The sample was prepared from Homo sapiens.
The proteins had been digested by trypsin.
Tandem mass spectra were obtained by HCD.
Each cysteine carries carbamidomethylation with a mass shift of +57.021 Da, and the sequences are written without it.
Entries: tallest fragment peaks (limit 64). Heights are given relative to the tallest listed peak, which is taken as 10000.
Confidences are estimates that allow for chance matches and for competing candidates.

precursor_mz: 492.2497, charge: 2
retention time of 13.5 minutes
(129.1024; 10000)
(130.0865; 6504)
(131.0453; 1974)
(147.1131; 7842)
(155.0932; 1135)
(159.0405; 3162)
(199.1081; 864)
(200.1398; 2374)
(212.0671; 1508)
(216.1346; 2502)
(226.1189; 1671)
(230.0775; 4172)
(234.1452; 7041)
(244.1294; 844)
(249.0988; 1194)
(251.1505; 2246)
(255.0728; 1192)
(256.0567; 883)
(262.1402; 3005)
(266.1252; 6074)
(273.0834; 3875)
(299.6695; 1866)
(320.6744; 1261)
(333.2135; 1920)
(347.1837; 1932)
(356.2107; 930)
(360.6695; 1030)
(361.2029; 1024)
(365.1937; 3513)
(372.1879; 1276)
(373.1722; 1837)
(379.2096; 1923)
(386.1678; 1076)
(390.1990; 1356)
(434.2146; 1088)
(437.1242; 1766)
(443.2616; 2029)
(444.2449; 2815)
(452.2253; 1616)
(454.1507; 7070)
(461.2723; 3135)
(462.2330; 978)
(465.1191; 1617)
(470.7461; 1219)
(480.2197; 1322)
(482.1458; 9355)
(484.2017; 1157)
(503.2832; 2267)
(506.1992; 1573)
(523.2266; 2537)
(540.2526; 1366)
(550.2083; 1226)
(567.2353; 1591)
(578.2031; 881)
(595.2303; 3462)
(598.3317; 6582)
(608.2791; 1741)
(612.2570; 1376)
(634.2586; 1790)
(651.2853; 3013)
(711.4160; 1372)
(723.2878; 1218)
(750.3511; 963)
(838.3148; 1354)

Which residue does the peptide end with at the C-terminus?
Lysine, written K.

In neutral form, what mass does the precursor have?
That works out to 982.485 Da: (m/z − 1.00728) × 2.

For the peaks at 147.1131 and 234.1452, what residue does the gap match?
The gap comes to 87.0321. The residue that fits is serine (S), residue mass 87.0320.

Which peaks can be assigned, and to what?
{"147.1131": "y1", "234.1452": "y2", "333.2135": "y3", "461.2723": "y4", "598.3317": "y5", "299.6695": "y5^2", "711.4160": "y6", "356.2107": "y6^2", "159.0405": "b1", "273.0834": "b2", "386.1678": "b3", "523.2266": "b4", "651.2853": "b5", "750.3511": "b6", "129.1024": "y1-18", "130.0865": "y1-17", "216.1346": "y2-18", "443.2616": "y4-18", "444.2449": "y4-17", "255.0728": "b2-18", "256.0567": "b2-17", "506.1992": "b4-17", "634.2586": "b5-17", "131.0453": "a1", "251.1505": "int(LH)", "266.1252": "int(HQ)", "365.1937": "int(NLH)", "379.2096": "int(LHQ)", "452.2253": "int(HQVS)"}

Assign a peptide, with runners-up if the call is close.
(carb)-DNLHQVSK
ID confidence: 99%

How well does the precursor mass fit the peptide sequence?
The computed m/z is 492.2489; the error is therefore +1.7 ppm.

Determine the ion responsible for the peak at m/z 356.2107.
What appears at m/z 356.2107 is y6^2, namely the last 6 residues (LHQVSK), charge 2+.

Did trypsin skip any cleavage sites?
None.

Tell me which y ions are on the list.
y1, y2, y3, y4, y5 and y6.